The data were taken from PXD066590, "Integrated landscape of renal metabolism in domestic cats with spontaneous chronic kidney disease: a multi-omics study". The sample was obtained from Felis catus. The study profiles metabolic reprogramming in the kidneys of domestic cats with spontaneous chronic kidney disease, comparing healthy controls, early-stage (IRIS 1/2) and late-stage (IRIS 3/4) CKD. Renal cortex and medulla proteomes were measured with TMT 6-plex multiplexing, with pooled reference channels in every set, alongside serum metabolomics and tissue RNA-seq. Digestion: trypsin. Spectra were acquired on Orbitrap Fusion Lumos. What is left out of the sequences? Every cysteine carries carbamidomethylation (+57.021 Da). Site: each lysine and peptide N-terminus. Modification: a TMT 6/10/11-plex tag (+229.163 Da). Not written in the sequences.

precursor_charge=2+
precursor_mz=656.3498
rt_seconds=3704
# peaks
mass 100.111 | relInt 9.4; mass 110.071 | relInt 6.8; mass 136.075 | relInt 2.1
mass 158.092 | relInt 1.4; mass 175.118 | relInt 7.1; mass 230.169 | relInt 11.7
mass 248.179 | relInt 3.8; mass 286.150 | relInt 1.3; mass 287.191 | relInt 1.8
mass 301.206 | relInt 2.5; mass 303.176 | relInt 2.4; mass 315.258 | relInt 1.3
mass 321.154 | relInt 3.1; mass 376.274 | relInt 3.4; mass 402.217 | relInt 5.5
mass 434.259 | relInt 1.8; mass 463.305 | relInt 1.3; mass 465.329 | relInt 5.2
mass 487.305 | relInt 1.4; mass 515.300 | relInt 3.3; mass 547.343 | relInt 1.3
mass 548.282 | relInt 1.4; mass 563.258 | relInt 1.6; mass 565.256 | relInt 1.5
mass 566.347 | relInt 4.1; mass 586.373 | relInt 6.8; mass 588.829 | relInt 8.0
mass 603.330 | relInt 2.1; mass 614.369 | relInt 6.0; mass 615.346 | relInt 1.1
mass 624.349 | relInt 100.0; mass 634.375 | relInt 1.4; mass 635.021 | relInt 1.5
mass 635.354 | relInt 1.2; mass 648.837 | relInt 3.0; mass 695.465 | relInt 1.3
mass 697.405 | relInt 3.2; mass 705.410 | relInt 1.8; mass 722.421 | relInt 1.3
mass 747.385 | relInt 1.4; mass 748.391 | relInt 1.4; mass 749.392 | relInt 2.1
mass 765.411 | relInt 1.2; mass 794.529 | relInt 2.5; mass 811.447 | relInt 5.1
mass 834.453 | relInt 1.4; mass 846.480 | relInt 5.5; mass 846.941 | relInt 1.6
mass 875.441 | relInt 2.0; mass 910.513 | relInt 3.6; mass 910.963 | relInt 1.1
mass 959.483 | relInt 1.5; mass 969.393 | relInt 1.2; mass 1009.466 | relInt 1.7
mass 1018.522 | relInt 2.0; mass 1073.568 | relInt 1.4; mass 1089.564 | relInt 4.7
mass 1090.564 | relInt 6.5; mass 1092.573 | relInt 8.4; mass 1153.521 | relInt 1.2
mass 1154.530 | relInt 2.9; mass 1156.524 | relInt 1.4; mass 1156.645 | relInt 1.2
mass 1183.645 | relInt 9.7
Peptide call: GDLVM[Oxidation]NVYR (confidence 90%)
PTMs: oxidation on M5; Calculated mass: 1310.6856 Da; Mass error: -0.4 ppm; Matched intensity: 57%; Cleavages seen: 6 of 8; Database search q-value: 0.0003; Residues the ladder does not order: M5-N6, V7-Y8
Peak assignments: 136.075 [immonium Y], 158.092 [y1-NH3], 175.118 [y1], 230.169 [cleaved tag], 287.191 [b1], 321.154 [y2-NH3], 402.217 [b2], 487.305 [a3], 515.300 [b3], 586.373 [a4], 614.369 [b4], 624.349 [p-CH4SO^2+], 697.405 [b5-CH4SO], 811.447 [b6-CH4SO], 846.480 [y7-CH4SO], 875.441 [b6], 910.513 [b7-CH4SO]